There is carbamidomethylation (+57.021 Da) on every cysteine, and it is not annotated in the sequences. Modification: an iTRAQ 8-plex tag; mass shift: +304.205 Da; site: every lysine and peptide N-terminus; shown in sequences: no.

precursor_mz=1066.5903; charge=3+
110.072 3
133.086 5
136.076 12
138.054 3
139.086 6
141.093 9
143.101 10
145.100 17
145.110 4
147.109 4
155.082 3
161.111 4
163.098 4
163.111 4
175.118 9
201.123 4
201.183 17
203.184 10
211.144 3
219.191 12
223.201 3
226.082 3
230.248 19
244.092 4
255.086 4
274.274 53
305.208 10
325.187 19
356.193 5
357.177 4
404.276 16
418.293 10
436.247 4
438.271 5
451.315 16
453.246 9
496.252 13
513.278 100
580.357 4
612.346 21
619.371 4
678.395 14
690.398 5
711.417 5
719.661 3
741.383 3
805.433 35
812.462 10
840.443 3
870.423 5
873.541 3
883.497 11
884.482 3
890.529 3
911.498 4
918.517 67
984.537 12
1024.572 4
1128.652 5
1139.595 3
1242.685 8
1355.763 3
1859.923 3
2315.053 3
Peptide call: VGSAADIPINISETDLSLLTATVVPPSGR [0.99]
Mods: only the fixed ones; Bond coverage: 15 of 28; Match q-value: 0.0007; Order not shown by the fragments: G2-A4, P8-I9, S12-L19, P25-G28
Marked peaks: 175.118 = y1; 513.278 = y5; 612.346 = y6; 711.417 = y7; 812.462 = y8; 883.497 = y9; 984.537 = y10; 404.276 = b1; 619.371 = b4; 690.398 = b5; 805.433 = b6; 918.517 = b7; 1128.652 = b9; 1242.685 = b10; 1355.763 = b11; 496.252 = y5-NH3; 201.123 = int IS; 211.144 = int IP; 325.187 = int PIN; 438.271 = int IPIN

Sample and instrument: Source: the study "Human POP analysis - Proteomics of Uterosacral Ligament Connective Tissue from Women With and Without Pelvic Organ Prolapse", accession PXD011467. The sample under study is from Homo sapiens. The sample: material: uterosacral ligament connective tissue. The sample was digested using trypsin. Spectra were acquired on Q Exactive.